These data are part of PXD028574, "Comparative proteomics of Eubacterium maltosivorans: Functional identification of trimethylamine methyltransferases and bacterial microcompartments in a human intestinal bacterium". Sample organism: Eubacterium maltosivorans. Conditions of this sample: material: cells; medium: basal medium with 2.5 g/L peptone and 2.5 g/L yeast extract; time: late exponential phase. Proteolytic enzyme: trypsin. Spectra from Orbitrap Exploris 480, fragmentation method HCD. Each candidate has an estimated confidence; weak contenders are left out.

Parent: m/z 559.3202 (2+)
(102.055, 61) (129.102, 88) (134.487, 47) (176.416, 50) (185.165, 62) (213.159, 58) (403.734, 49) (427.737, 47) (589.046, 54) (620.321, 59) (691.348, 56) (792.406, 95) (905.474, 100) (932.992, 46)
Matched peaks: a2 185.165, b2 213.159, y6 620.321, y7 691.348, y8 792.406, y9 905.474
Best hit: VIITASGGPFR (confidence 90%)
Chemical formula: C51H84N14O14
Monoisotopic mass: 1116.6291 Da
Precursor mass error: -2.9 ppm
Backbone bonds with an ion: 4 of 10
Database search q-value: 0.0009
From protein: 1-deoxy-D-xylulose 5-phosphate reductoisomerase (dxr, A0A4P9CD08)
Position in protein: 171-181
Taxon: Eubacterium maltosivorans
Neutral mass: 1116.626 Da